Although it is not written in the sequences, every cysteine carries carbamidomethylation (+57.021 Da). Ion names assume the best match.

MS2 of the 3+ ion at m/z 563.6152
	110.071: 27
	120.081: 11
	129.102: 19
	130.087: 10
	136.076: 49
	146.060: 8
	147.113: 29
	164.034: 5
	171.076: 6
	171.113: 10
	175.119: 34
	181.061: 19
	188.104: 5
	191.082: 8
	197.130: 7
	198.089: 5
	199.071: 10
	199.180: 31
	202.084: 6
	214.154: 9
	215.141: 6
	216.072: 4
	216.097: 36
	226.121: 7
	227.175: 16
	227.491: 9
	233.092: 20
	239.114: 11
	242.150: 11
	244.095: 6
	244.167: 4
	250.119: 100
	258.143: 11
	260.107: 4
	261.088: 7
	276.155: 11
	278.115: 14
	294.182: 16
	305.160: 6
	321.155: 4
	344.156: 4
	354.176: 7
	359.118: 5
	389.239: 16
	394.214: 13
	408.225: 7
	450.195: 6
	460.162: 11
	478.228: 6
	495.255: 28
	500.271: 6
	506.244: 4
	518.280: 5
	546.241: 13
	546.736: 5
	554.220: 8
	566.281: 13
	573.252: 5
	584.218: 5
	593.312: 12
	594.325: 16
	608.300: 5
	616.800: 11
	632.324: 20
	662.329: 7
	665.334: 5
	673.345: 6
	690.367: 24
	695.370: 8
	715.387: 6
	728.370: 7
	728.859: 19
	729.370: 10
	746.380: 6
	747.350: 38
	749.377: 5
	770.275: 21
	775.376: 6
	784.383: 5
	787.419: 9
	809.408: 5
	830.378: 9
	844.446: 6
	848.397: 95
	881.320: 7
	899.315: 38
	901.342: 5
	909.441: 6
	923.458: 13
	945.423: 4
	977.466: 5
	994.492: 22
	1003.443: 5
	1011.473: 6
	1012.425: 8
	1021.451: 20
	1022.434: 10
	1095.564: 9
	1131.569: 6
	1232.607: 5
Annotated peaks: y1 +K (147.11), y2 +F (294.18), y3 +N (408.23), y4 +S (495.26), y5 +V (594.33), y6 +T (695.37), y7 +N (809.41), y8 +N (923.46), y9 +A (994.49), y10 +H (1131.57), y10²⁺ (566.28), y11 +T (1232.61), y11²⁺ (616.80), y12²⁺ +I (673.35), b2 +SQ (216.10), b3 +Q (344.16), y1-H2O (129.10), y1-NH3 (130.09), y4-NH3 (478.23), y9-NH3 (977.47), y11-NH3²⁺ (608.30), y13-H2O²⁺ (728.37), y13-NH3²⁺ (728.86), b2-H2O (198.09), b2-NH3 (199.07), a2 (188.10), H immonium (110.07), F immonium (120.08)
Hits:
1. SQQITHANNTVSNFK, 99%
Modifications: none
Precursor mass error: -2.4 ppm
Explained intensity: 27%
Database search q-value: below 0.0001
Protein match: Heat shock protein 105 kDa (HSPH1, Q0IIM3)
Position in protein: 54-68
Taxon: Bos taurus

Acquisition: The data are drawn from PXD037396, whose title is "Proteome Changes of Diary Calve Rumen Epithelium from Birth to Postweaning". The biological source of the sample is Bos taurus. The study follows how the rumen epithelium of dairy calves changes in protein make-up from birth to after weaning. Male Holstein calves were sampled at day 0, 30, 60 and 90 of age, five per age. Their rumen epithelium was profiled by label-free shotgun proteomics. Sample details: strain: Holstein; material: rumen epithelium. Proteins were subjected to digestion with trypsin. MS instrument: Q Exactive HF | fragmentation: HCD.